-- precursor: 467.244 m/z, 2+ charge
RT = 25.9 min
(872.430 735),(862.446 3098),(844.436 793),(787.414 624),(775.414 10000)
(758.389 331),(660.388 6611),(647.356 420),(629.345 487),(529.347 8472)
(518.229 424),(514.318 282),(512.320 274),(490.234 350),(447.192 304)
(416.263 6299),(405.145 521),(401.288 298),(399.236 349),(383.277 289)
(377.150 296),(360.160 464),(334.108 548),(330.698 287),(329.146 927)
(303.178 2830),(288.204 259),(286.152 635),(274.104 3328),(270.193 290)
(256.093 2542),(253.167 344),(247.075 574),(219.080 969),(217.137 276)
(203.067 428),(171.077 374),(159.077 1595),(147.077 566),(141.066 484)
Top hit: ASDMLIRQ
Assignment confidence: very high
Modified residues: none
Bonds covered: 7 of 7
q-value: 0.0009
Peptide ends: one end was not made by the enzyme
Order not fixed by the main ion series: none
Fragment annotation:
(872.430 735) ?,(862.446 3098) y7,(844.436 793) y7-H2O,(787.414 624) b7,(775.414 10000) y6
(758.389 331) y6-NH3,(660.388 6611) y5,(647.356 420) ?,(629.345 487) ?,(529.347 8472) y4
(518.229 424) b5,(514.318 282) internal MLIR,(512.320 274) y4-NH3,(490.234 350) a5,(447.192 304) internal SDML
(416.263 6299) y3,(405.145 521) b4,(401.288 298) ?,(399.236 349) y3-NH3,(383.277 289) internal LIR
(377.150 296) a4,(360.160 464) internal DML,(334.108 548) internal SDM,(330.698 287) y5++,(329.146 927) ?
(303.178 2830) y2,(288.204 259) ?,(286.152 635) y2-NH3,(274.104 3328) b3,(270.193 290) internal IR
(256.093 2542) b3-H2O,(253.167 344) ?,(247.075 574) internal DM,(219.080 969) internal DM-CO,(217.137 276) ?
(203.067 428) internal SD,(171.077 374) ?,(159.077 1595) b2,(147.077 566) y1,(141.066 484) b2-H2O

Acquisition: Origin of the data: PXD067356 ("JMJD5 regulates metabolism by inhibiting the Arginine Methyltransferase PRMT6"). Species in the dataset: Homo sapiens and Mus musculus. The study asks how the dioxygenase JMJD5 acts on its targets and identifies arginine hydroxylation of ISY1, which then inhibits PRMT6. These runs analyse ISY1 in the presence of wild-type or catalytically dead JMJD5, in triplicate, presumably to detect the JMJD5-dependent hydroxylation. Experimental condition: genotype: JMJD5 catalytically dead mutant. enzyme=trypsin. Spectra from Orbitrap Fusion Lumos, fragmentation method HCD.